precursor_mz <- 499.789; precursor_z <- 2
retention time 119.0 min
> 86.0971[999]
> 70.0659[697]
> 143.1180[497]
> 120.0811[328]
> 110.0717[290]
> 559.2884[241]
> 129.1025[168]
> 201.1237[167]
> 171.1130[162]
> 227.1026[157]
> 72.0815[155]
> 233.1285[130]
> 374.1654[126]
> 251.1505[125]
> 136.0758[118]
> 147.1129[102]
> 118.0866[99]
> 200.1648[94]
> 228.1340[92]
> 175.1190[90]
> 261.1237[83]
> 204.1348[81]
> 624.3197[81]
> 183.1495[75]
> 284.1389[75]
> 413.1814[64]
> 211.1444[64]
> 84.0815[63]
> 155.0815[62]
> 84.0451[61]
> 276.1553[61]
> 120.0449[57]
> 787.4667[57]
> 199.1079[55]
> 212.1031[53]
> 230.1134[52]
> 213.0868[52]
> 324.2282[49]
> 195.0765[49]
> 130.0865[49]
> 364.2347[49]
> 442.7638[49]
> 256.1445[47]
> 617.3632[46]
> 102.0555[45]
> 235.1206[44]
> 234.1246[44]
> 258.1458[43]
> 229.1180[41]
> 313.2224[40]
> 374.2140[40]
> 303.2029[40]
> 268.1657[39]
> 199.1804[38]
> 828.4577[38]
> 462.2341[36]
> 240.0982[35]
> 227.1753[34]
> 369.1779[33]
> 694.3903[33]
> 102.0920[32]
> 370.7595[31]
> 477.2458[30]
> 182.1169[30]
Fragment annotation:
86.0971	immonium L/I
70.0659	immonium P
143.1180	a2
559.2884	y4
129.1025	y1-H2O
171.1130	b2
72.0815	immonium V
147.1129	y1
228.1340	b3
284.1389	internal PW
413.1814	internal PWE
84.0815	immonium K-NH3
84.0451	immonium E-H2O
276.1553	y2
130.0865	y1-NH3
256.1445	internal PW-CO
102.0555	immonium E
258.1458	y2-H2O
828.4577	y7
462.2341	y3
Candidates: {"GLGLVPWEK": "99%"}
Calculated monoisotopic mass: 997.5597 Da
Intensity explained: 53%
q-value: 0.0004
Source protein: PQ-loop repeat-containing protein 1 (CELE_T19A6.1, G5EE99)
Organism: Caenorhabditis elegans
Order not fixed by the main ion series: G1-L2, L4-V5

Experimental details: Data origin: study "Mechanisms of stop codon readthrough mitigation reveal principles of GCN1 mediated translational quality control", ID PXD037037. The study's record names Caenorhabditis elegans and Homo sapiens. Digestion protease: trypsin. Spectra were recorded on Q Exactive HF using HCD fragmentation.